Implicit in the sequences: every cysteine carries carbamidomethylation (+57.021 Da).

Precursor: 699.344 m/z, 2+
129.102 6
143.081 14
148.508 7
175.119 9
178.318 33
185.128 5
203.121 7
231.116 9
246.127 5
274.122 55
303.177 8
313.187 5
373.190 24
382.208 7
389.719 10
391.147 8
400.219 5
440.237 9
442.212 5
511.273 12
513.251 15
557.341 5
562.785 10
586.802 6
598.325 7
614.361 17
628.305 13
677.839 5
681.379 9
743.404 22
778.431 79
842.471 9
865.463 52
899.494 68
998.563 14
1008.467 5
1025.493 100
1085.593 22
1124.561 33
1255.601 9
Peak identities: 143.081 b1, 175.119 y1, 185.128 int. LA, 203.121 int. MV-CO, 231.116 int. MV, 246.127 a2, 274.122 b2, 303.177 y2, 373.190 b3, 389.719 y7++, 391.147 int. MVC, 440.237 y3, 511.273 y4, 513.251 y9++, 562.785 y10++, 628.305 y11++, 681.379 y6, 778.431 y7, 865.463 y8, 1008.467 y9-NH3, 1025.493 y9, 1124.561 y10, 1255.601 y11
Best hit: [Carbamyl]-VMVCSPGLAHQR
Confidence in the match: probable, 85%
Matched intensity: 67% | Bonds covered: 10 of 11 | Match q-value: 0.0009 | Neutral mass: 1396.673 Da | Order taken from the database: G7-L8

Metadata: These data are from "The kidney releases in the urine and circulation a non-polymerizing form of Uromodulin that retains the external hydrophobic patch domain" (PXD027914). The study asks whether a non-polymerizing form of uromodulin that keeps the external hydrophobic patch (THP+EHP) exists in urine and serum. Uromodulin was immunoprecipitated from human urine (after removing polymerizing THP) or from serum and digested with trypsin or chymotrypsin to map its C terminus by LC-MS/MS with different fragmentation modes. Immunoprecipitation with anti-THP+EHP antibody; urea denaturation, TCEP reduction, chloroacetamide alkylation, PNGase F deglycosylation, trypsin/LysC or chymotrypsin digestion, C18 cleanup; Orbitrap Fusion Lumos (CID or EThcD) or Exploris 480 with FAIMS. Experimental condition: organism: Homo sapiens; method: Orbitrap Fusion Lumos, trypsin digest, EThcD. Enzymatic digestion was performed using trypsin. Fragmented by HCD.